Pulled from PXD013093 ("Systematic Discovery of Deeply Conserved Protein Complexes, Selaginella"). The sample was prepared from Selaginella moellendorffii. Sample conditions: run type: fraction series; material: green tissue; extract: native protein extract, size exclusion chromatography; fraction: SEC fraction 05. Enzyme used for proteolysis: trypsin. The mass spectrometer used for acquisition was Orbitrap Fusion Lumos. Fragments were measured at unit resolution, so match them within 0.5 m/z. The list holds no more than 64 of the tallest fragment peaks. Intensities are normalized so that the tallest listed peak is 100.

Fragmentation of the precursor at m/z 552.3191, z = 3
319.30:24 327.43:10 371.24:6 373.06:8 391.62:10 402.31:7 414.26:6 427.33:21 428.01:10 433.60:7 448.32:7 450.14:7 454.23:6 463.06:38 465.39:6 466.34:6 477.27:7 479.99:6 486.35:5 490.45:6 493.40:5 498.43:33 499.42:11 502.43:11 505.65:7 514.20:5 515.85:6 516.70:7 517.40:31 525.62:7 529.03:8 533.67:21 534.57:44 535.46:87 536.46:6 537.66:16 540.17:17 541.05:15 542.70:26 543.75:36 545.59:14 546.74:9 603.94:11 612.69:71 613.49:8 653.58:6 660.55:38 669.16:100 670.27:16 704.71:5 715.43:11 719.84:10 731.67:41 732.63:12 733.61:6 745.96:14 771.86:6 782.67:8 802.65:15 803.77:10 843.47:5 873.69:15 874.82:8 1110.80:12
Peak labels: [(319.30, "y3"), (545.59, "y5"), (660.55, "y6"), (731.67, "y7"), (802.65, "y8"), (873.69, "y9"), (653.58, "b7"), (782.67, "b8"), (427.33, "b9 2+"), (463.06, "b10 2+"), (498.43, "b11 2+"), (1110.80, "b12"), (612.69, "b13 2+"), (669.16, "b14 2+"), (719.84, "b15 2+"), (732.63, "y7 isotope"), (803.77, "y8 isotope"), (874.82, "y9 isotope")]
Top hit: QGVALALEAAADILTAK
Estimated confidence: 99%
Mods: none; Bond coverage: 9 of 16; Neutral mass: 1653.935 Da; Residues the ladder does not order: Q1-L7, A16-K17